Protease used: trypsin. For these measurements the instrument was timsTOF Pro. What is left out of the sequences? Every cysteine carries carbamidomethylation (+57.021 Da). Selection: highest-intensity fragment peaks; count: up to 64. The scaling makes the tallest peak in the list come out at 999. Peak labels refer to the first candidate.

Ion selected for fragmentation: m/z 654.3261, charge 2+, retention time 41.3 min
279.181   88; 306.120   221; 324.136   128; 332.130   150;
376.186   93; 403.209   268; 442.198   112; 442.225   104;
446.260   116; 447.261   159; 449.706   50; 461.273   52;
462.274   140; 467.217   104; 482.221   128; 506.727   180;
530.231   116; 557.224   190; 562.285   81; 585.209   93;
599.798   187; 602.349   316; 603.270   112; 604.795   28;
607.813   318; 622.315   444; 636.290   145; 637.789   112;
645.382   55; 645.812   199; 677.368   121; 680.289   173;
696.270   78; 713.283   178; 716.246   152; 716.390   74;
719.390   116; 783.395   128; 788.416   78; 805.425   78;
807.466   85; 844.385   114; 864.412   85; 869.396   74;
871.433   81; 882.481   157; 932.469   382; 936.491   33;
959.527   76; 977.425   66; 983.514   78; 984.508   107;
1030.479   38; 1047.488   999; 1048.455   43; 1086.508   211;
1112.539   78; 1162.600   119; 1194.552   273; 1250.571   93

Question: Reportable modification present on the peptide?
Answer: No modification to report.

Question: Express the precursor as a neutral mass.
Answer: M = (m/z − 1.00728) × 2 = 1306.638 Da.

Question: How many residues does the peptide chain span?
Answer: Its length is 12 residues.

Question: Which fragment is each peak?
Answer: {"376.19": "b3", "446.26": "y4", "602.35": "y6", "645.81": "prec-NH3²⁺", "716.39": "y7", "844.39": "b8-H2O", "932.47": "y9", "1030.48": "y10-NH3", "1047.49": "y10", "1194.55": "y11"}

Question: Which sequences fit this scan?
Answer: LFDESNGVEVAK
P(correct): 0.99

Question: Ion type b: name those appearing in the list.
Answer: b3.

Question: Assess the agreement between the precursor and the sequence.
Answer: Expected m/z 654.3275; deviation -2.2 ppm.

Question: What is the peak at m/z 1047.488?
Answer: What appears at m/z 1047.488 is y10, namely the last 10 residues (DESNGVEVAK), charge 1+.